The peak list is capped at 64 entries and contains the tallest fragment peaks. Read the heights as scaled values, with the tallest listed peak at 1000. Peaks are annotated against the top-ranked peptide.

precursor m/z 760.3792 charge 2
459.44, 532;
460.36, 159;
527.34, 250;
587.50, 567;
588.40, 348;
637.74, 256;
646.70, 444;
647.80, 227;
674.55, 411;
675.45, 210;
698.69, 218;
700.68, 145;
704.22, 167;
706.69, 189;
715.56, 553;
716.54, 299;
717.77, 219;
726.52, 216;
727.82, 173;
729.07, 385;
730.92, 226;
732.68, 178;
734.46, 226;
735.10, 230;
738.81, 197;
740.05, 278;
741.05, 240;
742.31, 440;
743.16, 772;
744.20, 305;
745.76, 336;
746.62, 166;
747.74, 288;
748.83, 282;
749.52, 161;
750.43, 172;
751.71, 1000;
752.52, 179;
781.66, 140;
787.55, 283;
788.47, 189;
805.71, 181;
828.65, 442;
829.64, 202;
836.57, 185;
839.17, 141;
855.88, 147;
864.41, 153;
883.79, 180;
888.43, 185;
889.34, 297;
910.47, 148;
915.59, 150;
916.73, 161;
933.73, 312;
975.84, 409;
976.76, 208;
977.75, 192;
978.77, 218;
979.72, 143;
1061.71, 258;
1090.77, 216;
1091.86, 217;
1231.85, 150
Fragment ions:
459.44	y4
587.50	y5 +Q
715.56	y6 +Q
828.65	y7 +L
975.84	y8 +F
1090.77	y9 +D
646.70	y11(2+) +NS
933.73	b8
1061.71	b9 +Q
1231.85	b11 +GL
527.34	b5-H2O
787.55	b7-H2O
915.59	b8-H2O
751.71	precursor-H2O(2+)
460.36	y4+i
716.54	y6+i
829.64	y7+i
976.76	y8+i
ID: EVNSDFLQQGLNR - 99%
Molecular formula: C64H102N20O23
Monoisotopic mass: 1518.7427 Da
Mass error: +0.8 ppm
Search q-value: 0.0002
Order not fixed by the main ion series: E1-V2, N3-S4, G10-L11, N12-R13

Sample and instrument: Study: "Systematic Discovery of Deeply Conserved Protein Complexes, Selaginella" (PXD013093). In terms of species, the sample is from Selaginella moellendorffii. Experimental condition: run type: fraction series; material: green tissue; extract: native protein extract, size exclusion chromatography; fraction: SEC fraction 05. The proteins underwent trypsin digestion. Acquired on Orbitrap Fusion Lumos. Fragment tolerance: 0.5 m/z.